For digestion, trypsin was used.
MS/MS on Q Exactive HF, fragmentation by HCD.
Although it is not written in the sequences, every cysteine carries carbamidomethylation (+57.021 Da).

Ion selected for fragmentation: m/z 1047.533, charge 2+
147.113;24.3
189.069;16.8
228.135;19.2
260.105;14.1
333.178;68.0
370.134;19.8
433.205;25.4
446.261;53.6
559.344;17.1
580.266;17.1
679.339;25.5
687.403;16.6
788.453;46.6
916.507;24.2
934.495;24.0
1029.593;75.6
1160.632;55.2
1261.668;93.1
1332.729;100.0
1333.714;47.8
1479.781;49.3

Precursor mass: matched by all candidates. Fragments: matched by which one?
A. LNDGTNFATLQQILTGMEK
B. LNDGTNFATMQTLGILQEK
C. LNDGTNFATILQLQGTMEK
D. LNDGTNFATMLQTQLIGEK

LNDGTNFATMLQTQLIGEK, listed as D.

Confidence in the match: 99%
Peak identities: 147.113 y1, 228.135 b2, 333.178 y3, 446.261 y4, 559.344 y5, 687.403 y6, 788.453 y7, 916.507 y8, 1029.593 y9, 1160.632 y10, 1261.668 y11, 1332.729 y12, 1479.781 y13
Probably mixed in: GMAMNLDVDNVGVVVFGNDK [z=2] - 189.069 b2, 260.105 b3, 433.205 y4, 679.339 y6, 934.495 y9